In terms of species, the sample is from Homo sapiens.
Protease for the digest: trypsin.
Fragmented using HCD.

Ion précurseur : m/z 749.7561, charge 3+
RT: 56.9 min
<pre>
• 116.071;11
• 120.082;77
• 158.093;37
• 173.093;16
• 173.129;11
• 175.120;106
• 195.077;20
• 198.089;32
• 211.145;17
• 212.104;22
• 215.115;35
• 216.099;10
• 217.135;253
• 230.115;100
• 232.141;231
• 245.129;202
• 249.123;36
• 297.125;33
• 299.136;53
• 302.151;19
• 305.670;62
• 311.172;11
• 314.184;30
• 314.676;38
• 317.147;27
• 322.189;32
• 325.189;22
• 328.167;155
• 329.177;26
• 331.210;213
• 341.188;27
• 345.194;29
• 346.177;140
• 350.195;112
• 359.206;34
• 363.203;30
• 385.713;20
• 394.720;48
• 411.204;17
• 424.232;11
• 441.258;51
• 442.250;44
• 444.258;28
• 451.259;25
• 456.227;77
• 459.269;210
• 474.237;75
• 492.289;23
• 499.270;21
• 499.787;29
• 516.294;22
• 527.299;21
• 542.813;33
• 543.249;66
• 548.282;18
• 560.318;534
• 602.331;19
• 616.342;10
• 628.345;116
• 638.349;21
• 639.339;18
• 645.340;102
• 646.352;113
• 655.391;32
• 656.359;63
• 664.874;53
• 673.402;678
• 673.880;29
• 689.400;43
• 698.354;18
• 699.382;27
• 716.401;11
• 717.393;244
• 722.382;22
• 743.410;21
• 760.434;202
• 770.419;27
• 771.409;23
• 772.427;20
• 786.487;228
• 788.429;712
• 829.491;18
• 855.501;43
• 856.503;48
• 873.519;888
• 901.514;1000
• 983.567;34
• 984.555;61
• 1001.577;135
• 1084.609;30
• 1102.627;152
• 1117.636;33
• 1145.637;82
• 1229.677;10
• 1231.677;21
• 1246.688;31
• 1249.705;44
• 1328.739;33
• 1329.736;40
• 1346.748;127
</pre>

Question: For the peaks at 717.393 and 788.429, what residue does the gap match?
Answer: The spacing comes out at 71.036. That corresponds to alanine (A), residue mass 71.037.

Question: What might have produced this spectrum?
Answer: RSSLTTAALPFTQSILTQVGR - 0.99

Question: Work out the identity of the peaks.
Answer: 120.08 [Imm-F]; 158.09 [y1-NH3]; 173.09 [int TA]; 175.12 [y1]; 198.09 [int QS-H2O]; 211.15 [int LP]; 212.10 [int TQ-H2O]; 215.12 [y2-NH3]; 216.10 [int QS]; 217.14 [int PF-CO]; 230.12 [int TQ]; 232.14 [y2]; 245.13 [int PF]; 249.12 [int FT]; 299.14 [int TQS-H2O]; 314.18 [y3-NH3]; 314.68 [b6-H2O++]; 317.15 [int TQS]; 328.17 [int PFT-H2O]; 331.21 [y3]; 346.18 [int PFT]; 350.20 [b7-H2O++]; 385.71 [b8-H2O++]; 394.72 [b8++]; 441.26 [y4-H2O]; 444.26 [b4]; 451.26 [b9++]; 459.27 [y4]; 474.24 [int PFTQ]; 492.29 [y9-H2O++]; 499.79 [b10++]; 527.30 [b5-H2O]; 542.81 [y10-H2O++]; 560.32 [y5]; 616.34 [y11-H2O++]; 628.35 [b6-H2O]; 646.35 [b6]; 655.39 [y6-H2O]; 664.87 [y12-H2O++]; 673.40 [y6]; 673.88 [y12++]; 689.40 [a7]; 699.38 [b7-H2O]; 717.39 [b7]; 722.38 [b14-H2O++]; 760.43 [a8]; 770.42 [b8-H2O]; 771.41 [b8-NH3]; 786.49 [y7]; 788.43 [b8]; 855.50 [y8-H2O]; 873.52 [y8]; 901.51 [b9]; 983.57 [y9-H2O]; 984.56 [y9-NH3]; 1001.58 [y9]; 1084.61 [y10-H2O]; 1102.63 [y10]; 1117.64 [a11]; 1145.64 [b11]; 1231.68 [y11-H2O]; 1246.69 [b12]; 1249.71 [y11]; 1328.74 [y12-H2O]; 1329.74 [y12-H2O iso1]; 1346.75 [y12]

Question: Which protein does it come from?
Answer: TBC1 domain family member 25 (TBC1D25, Q3MII6), residues 155 to 175.